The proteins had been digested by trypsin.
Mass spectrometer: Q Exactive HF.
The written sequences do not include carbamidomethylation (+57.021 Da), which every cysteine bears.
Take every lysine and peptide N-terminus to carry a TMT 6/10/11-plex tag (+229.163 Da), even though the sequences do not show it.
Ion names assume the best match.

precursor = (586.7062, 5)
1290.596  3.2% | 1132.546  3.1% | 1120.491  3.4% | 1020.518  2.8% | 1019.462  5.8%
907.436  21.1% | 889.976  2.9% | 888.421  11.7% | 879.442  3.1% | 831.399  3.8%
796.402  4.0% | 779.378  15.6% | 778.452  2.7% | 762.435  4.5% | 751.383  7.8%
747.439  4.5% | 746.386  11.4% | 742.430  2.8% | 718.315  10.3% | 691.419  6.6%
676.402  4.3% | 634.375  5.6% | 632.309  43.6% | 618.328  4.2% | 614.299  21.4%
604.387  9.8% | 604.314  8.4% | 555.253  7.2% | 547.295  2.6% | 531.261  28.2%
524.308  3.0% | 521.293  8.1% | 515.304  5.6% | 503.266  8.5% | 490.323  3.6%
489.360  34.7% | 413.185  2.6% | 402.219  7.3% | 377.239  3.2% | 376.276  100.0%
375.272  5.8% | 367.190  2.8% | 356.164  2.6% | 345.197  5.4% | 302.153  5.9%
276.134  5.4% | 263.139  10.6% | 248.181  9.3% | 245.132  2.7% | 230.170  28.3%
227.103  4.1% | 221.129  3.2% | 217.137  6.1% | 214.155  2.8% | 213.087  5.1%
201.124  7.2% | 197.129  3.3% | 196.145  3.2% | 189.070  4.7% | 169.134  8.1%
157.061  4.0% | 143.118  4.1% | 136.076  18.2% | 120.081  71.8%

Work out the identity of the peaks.
376.276: y1
120.081: Imm-F
632.309: b4
489.360: y2
230.170: tag ion
531.261: b3
614.299: b4-H2O
907.436: b6
136.076: Imm-Y
779.378: b5
604.387: y3
503.266: a3
604.314: a4
751.383: a5
402.219: b2
201.124: int. LS
691.419: y4
217.137: int. LM-CO
302.153: int. LMG
276.134: int. FQ
345.197: b1
213.087: int. PD
189.070: int. MG
227.103: int. EP
879.442: a6
889.976: y14 2+
1020.518: b7
778.452: y5
245.132: int. LM

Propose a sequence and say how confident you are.
DGETFQLMGLYGREPDLSSDIK
Posterior probability: 99%

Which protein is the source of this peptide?
Major urinary protein 11 (Mup11, P04938), residues 129 to 150; the same sequence is also encoded elsewhere (other genes: 16).